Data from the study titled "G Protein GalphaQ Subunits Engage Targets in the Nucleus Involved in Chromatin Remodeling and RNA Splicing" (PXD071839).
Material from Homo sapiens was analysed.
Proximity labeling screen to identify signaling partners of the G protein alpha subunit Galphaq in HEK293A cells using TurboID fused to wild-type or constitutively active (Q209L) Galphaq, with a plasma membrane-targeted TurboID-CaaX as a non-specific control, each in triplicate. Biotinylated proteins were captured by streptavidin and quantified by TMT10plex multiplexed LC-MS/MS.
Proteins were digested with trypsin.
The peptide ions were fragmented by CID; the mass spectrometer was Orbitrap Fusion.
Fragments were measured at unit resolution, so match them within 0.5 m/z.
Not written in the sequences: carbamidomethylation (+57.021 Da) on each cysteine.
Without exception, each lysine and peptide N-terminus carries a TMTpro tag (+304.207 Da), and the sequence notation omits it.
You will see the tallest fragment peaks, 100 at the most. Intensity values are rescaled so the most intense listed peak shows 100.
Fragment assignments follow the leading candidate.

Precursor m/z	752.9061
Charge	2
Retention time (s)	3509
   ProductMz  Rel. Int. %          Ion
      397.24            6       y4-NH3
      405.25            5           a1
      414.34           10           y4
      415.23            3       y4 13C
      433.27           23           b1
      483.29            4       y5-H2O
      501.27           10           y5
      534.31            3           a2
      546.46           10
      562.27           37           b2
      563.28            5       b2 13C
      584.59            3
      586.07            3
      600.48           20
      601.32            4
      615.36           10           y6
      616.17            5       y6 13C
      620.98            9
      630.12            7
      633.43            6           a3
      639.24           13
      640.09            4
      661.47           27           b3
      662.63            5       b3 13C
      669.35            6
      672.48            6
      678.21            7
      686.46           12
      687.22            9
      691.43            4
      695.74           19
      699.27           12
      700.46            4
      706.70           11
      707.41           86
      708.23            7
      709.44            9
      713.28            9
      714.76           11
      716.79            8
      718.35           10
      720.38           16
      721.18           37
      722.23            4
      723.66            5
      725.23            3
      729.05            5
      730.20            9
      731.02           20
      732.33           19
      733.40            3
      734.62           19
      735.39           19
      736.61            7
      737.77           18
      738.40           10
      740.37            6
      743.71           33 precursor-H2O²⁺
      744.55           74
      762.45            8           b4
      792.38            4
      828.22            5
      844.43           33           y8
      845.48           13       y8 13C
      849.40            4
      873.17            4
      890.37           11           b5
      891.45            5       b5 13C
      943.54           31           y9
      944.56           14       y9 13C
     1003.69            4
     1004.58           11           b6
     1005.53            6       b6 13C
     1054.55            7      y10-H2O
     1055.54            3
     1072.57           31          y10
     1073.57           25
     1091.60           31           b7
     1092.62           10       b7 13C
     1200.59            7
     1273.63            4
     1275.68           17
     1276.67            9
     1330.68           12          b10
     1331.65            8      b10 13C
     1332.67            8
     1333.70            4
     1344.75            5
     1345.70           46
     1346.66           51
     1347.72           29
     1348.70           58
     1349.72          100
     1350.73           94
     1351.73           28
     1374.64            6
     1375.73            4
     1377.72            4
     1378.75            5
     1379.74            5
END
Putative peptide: QEVTQNSPAAR - almost certain, 99%
Modifications: only the fixed ones
Formula: C56[13C]7H106N18[15N]2O22
Matched intensity: 28%
Bonds covered: 8 of 10
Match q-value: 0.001
From protein: Neuroblast differentiation-associated protein AHNAK (AHNAK, Q09666)
Position in protein: 35-45
Organism: Homo sapiens
Neutral mass: 1503.798 Da